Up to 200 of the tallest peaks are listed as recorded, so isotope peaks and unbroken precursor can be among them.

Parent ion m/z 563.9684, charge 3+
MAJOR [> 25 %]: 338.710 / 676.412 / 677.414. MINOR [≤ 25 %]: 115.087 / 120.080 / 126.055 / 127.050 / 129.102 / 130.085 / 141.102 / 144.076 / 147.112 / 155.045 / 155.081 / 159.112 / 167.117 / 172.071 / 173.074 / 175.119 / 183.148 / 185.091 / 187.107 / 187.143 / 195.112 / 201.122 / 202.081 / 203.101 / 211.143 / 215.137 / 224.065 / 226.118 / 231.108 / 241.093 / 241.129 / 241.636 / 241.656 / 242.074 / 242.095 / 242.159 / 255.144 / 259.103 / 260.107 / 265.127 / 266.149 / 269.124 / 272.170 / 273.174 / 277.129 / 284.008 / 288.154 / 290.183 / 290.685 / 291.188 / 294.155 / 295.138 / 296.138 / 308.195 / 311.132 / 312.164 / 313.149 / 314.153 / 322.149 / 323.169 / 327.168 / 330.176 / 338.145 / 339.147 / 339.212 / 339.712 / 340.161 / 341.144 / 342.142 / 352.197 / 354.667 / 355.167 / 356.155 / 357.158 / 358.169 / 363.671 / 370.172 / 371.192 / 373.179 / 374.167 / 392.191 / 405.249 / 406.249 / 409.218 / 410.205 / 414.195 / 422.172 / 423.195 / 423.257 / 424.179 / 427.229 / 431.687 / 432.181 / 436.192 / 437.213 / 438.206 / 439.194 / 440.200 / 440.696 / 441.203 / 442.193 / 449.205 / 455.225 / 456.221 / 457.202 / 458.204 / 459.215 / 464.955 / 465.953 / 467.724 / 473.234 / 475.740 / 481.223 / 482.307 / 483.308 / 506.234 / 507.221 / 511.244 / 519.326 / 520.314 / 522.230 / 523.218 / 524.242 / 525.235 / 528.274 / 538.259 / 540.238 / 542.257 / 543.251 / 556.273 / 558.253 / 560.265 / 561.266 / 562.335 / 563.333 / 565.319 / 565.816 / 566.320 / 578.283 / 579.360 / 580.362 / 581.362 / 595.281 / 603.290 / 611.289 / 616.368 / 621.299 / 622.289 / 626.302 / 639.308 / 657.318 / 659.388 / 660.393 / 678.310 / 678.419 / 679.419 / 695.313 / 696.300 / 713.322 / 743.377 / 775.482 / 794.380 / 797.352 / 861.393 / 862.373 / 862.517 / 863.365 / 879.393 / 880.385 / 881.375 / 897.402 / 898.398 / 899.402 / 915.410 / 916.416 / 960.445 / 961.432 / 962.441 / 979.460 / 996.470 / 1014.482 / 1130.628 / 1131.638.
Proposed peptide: GNSVTTPGNSVPPPLPR
Confidence in the match: 99%
Alternatives: none close
Modified residues: none; Elemental formula: C73H120N22O24; Theoretical neutral mass: 1688.8846 Da; Precursor error: -0.7 ppm; Share of listed intensity explained: 76%; Organism: Homo sapiens; Residues whose order the peaks leave open: G1-N2, G8-N9, P14-L15
Assigned peaks: 175.119 (y1), 272.170 (y2), 482.307 (y4), 241.656 (y4++), 579.360 (y5), 290.183 (y5++), 676.412 (y6), 338.710 (y6++), 775.482 (y7), 862.517 (y8), 1130.628 (y11), 565.816 (y11++), 172.071 (b2), 259.103 (b3), 358.169 (b4), 459.215 (b5), 560.265 (b6), 657.318 (b7), 915.410 (b10), 1014.482 (b11), 255.144 (y2-NH3), 562.335 (y5-NH3), 659.388 (y6-NH3), 155.045 (b2-NH3), 241.093 (b3-H2O), 242.074 (b3-NH3), 340.161 (b4-H2O), 341.144 (b4-NH3), 442.193 (b5-NH3), 542.257 (b6-H2O), 639.308 (b7-H2O), 897.402 (b10-H2O), 996.470 (b11-H2O), 144.076 (a2), 231.108 (a3), 330.176 (a4), 155.081 (int PG), 159.112 (int SV-CO), 167.117 (int PP-CO), 183.148 (int PL-CO), 185.091 (int TT-H2O), 187.107 (int SV), 195.112 (int PP), 201.122 (int VT), 202.081 (int NS), 203.101 (int TT), 211.143 (int PL), 269.124 (int PGN), 288.154 (int SVT), 308.195 (int PPL), 356.155 (int PGNS), 370.172 (int TPGN), 405.249 (int PPPL), 455.225 (int PGNSV), 173.074 (b2 isotope), 242.159 (y4++ isotope), 260.107 (b3 isotope), 273.174 (y2 isotope), 290.685 (y5++ isotope), 291.188 (y5++ 2nd isotope), 339.212 (y6++ isotope), 339.712 (y6++ 2nd isotope), 357.158 (int PGNS isotope), 406.249 (int PPPL isotope), 483.308 (y4 isotope), 561.266 (b6 isotope), 563.333 (y5-NH3 isotope), 566.320 (y11++ isotope), 580.362 (y5 isotope), 581.362 (y5 2nd isotope), 660.393 (y6-NH3 isotope), 677.414 (y6 isotope), 678.419 (y6 2nd isotope), 679.419 (y6 3rd isotope), 898.398 (b10-H2O isotope), 899.402 (b10-H2O 2nd isotope), 916.416 (b10 isotope), 1131.638 (y11 isotope)

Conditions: The sample material stems from Homo sapiens. The experiment used HCD for fragmentation.